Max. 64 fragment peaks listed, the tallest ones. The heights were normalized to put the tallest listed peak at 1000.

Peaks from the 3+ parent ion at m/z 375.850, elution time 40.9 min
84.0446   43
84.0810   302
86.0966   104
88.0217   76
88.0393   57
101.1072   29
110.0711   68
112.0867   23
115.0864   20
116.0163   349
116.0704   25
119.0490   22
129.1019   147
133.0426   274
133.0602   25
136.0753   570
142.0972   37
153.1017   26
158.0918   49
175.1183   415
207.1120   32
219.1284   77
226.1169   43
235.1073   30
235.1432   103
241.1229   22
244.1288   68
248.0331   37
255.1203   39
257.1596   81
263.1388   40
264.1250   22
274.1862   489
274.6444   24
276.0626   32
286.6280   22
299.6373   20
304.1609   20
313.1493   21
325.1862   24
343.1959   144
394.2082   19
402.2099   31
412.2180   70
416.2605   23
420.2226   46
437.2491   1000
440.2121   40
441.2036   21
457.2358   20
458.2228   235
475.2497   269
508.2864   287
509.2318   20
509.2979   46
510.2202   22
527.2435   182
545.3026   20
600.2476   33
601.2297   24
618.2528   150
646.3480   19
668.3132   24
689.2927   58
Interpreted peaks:
y1 175.1183
y2 274.1862
y3 437.2491
y3^2 219.1284
y4 508.2864
y5 668.3132
b2 244.1288
b3 343.1959
b4 458.2228
b5 618.2528
b6 689.2927
y1-NH3 158.0918
y2-NH3 257.1596
y3-NH3 420.2226
b2-H2O 226.1169
b3-H2O 325.1862
b4-H2O 440.2121
b5-H2O 600.2476
b5-NH3 601.2297
a1 101.1072
int. AY-CO 207.1120
int. AY 235.1073
int. YV-CO 235.1432
int. YV 263.1388
int. DC(+57.02) 276.0626
immonium K-NH3 84.0810
immonium D 88.0393
immonium R-NH3 112.0867
immonium C(cam) 133.0426
immonium Y 136.0753
Proposed peptide: KDVDC(+57.02)AYVR
Assignment confidence: near certain
Molecular formula: C47H76N14O16S
Bonds covered: 7 of 8
Neutral mass: 1124.528 Da
Stretches of unproven order: K1-D2

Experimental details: The study covers Homo sapiens and Mus musculus. The digestion used trypsin. The mass spectrometer was Q Exactive.